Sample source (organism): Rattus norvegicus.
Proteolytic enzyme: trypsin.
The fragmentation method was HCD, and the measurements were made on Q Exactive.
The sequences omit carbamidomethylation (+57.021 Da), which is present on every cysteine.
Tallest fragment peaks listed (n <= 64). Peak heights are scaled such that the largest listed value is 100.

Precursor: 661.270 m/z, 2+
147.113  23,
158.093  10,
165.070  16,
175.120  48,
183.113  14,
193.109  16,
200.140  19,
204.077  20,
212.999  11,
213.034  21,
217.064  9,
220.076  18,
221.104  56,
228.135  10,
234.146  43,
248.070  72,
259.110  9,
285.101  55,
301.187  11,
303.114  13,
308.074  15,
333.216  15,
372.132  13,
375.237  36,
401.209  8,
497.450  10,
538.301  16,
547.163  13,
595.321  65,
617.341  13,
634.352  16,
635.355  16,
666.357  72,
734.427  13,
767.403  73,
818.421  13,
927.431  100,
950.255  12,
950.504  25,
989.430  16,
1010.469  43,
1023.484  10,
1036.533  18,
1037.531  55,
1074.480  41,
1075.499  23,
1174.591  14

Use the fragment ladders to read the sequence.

The precursor, m/z 661.270 with charge state 2+, has neutral mass 1320.525 Da.

Reading from the C-terminal end, the y series starts at water plus a proton (19.018):
y1 175.120: +156.102 = R
y3 375.237: +200.117 = a gap, perhaps L/I + S, or T + V
y4 538.301: +163.064 = Y
y5 595.321: +57.020 = G
y6 666.357: +71.036 = A
y7 767.403: +101.046 = T
y8 927.431: +160.028 = C(+57.02)
y9 1074.480: +147.049 = M(+15.99)
Gap between the last y ion and the whole peptide (MH+): 247.05 = a gap, perhaps C(+57.02) + S

The steps fix [gap 247.05]M(ox)CTAGY[gap 200.117]R, where a mass stands for residues that they leave open.

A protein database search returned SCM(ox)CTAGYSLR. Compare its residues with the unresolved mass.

247.05: SC(cam), 247.063 by calculation
200.117: SL, 200.116 by calculation
Whole peptide: calculated 1320.526 Da, measured 1320.525.

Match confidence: 0.99
Peaks accounted for: 927.43 (y8), 767.40 (y7), 248.07 (b2), 666.36 (y6), 595.32 (y5), 175.12 (y1), 1010.47 (y9-CH4SO), 1074.48 (y9), 375.24 (y3), 220.08 (a2), 538.30 (y4), 308.07 (internal CM(ox)), 158.09 (y1-NH3)